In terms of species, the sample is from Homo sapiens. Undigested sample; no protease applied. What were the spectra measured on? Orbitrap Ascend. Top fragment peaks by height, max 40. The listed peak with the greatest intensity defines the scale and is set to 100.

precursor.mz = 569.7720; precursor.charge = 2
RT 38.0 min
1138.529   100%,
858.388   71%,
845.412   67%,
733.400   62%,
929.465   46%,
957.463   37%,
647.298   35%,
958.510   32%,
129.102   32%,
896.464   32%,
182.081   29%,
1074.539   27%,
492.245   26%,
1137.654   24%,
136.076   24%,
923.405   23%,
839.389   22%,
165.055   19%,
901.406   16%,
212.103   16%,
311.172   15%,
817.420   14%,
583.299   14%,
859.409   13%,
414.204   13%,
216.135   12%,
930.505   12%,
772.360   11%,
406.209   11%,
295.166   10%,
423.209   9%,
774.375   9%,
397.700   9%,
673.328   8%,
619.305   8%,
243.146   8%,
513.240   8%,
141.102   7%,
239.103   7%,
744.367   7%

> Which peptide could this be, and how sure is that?
* SKM[+15.9949]FHPNVY 0.99

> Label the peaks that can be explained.
136.076 -> imm. Y, 182.081 -> y1, 216.135 -> b2, 311.172 -> internal-PNV, 423.209 -> internal-KM[+15.9949]F, 492.245 -> y4, 583.299 -> b5-CH4SO, 619.305 -> a5, 647.298 -> b5, 858.388 -> b7, 859.409 -> y7-CH4SO, 923.405 -> y7, 929.465 -> a8, 957.463 -> b8, 1138.529 -> precursor